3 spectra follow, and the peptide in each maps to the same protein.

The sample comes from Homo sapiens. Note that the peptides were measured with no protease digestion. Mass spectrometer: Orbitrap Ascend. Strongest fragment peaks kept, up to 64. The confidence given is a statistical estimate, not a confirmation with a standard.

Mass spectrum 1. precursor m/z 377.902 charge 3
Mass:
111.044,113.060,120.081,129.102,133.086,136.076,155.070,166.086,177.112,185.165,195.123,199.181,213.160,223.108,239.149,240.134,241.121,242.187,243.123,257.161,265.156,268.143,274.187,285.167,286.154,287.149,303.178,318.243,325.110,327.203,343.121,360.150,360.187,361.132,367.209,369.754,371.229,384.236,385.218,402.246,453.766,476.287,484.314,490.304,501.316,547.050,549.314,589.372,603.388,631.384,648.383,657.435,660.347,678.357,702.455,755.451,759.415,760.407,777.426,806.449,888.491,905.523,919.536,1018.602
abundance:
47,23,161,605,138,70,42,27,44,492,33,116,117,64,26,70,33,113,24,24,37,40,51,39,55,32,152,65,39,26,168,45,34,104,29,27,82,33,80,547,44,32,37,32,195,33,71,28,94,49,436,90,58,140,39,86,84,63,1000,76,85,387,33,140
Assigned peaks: 777.426 = y(6), 402.246 = y(3), 648.383 = y(5), 905.523 = y(7), 501.316 = y(4), 120.081 = Imm-F, 1018.602 = y(8), 199.181 = a(2), 242.187 = int(LK), 603.388 = a(5), 888.491 = y(7)-NH3, 759.415 = y(6)-H2O, 371.229 = int(LKE), 385.218 = y(3)-NH3, 760.407 = y(6)-NH3, 274.187 = y(2), 631.384 = b(5), 285.167 = int(QR), 484.314 = b(4), 384.236 = y(3)-H2O, 257.161 = y(2)-NH3
Possible sequences: {"LLKEFVQRV": "99%"}

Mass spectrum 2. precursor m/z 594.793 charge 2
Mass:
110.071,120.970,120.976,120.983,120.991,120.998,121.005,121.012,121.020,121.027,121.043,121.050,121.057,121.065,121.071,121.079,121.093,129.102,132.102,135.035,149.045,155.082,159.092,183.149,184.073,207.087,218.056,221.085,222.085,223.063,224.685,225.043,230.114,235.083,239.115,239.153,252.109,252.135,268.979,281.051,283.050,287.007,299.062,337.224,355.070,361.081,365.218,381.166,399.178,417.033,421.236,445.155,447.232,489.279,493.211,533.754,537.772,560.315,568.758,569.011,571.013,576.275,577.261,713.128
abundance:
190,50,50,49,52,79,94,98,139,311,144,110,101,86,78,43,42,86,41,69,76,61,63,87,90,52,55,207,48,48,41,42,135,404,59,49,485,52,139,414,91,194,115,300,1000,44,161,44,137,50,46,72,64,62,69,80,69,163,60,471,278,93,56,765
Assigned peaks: 252.109 = b(2), 235.083 = b(2)-NH3, 110.071 = Imm-H, 560.315 = y(6), 399.178 = b(3), 537.772 = y(10)++, 489.279 = y(5), 381.166 = b(3)-H2O, 132.102 = y(1)
Possible sequences: {"NHFTEAGGSRI": "99%"}

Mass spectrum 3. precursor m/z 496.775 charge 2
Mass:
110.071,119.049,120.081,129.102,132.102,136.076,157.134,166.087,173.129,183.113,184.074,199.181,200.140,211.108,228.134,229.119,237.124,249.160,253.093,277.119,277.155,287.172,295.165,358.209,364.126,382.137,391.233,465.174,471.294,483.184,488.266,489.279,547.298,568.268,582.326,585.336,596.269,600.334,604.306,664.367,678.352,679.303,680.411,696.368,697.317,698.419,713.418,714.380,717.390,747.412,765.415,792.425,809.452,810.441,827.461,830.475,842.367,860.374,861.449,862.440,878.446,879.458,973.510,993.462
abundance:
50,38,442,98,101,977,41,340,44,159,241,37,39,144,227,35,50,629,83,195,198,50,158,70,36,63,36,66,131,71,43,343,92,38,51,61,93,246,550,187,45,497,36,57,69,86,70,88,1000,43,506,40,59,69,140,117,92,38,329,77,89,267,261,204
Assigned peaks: 765.415 = y(7), 120.081 = Imm-F, 166.087 = y(1), 861.449 = y(8)-H2O, 879.458 = y(8), 228.134 = b(2), 277.119 = y(2)-H2O, 664.367 = y(6), 211.108 = b(2)-NH3, 827.461 = b(8), 698.419 = b(7), 358.209 = int(TGKA), 810.441 = b(8)-NH3, 585.336 = b(6), 809.452 = b(8)-H2O, 287.172 = int(TGK), 488.266 = p-NH3++, 200.140 = a(2), 680.411 = b(7)-H2O
Possible sequences: {"LNTGKALEF": "99%"}

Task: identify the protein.
Collagen alpha-3(VI) chain (COL6A3, P12111).